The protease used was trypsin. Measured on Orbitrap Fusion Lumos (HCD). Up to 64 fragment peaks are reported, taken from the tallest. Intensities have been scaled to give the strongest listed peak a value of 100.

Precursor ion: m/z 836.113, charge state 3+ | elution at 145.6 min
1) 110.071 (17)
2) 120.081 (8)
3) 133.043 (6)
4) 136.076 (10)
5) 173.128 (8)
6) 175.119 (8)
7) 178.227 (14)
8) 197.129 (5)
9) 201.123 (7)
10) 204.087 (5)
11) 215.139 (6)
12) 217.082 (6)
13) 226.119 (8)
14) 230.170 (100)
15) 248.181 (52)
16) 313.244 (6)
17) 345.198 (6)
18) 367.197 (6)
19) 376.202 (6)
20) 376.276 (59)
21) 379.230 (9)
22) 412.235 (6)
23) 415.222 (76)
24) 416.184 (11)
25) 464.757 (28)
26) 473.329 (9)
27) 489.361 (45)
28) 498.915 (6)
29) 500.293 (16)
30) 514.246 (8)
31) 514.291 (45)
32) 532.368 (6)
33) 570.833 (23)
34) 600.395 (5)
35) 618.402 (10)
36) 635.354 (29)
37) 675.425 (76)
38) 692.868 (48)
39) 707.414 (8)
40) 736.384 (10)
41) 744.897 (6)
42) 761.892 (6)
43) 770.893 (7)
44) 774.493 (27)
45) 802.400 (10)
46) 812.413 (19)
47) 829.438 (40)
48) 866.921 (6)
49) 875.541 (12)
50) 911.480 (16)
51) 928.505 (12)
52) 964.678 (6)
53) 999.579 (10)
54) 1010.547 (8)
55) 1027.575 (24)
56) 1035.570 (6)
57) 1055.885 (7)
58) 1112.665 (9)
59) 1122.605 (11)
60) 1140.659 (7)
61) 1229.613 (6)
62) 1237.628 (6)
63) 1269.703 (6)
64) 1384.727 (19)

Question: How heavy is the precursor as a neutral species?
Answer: Applying (m/z − 1.00728) × 3 yields 2505.317 Da.

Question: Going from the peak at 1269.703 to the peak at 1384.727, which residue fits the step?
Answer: The gap amounts to 115.024; the matching residue is aspartate (D) at residue mass 115.027.

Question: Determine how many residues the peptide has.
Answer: It has 18 residues.

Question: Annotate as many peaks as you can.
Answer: intact tag (230.17) | b5^2+ (415.22) | y4 (675.43) | y1 (376.28) | b10^2+ (692.87) | b7^2+ (514.29) | y2 (489.36) | b5 (829.44) | b9^2+ (635.35) | b6^2+ (464.76) | y5 (774.49) | b7 (1027.58) | b8^2+ (570.83) | b10 (1384.73) | b5-NH3 (812.41) | b6-NH3 (911.48) | b6 (928.51) | y6 (875.54) | y8 (1122.61) | y3 (618.40) | b11^2+ (736.38) | a7 (999.58) | a8 (1112.67) | b7-NH3 (1010.55) | int(TV-CO) (173.13) | int(TV) (201.12) | b8 (1140.66) | imm. C(cam) (133.04) | y7 (1035.57) | b13^2+ (866.92) | b1 (345.20) | y9 (1237.63) | b9 (1269.70) | y3-H2O (600.40)

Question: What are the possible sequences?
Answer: {"(tmt)-DRNVDVVLEDSC(cam)TVGEIK(tmt)": "99%"}

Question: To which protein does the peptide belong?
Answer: FAS-associated factor 1 (Faf1, P54731), residues 108 to 125.

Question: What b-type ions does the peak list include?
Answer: b1, b5, b6, b7, b8, b9, b10, b11 and b13.

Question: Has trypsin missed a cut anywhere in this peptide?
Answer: Missed cleavage count: 1; located after R2.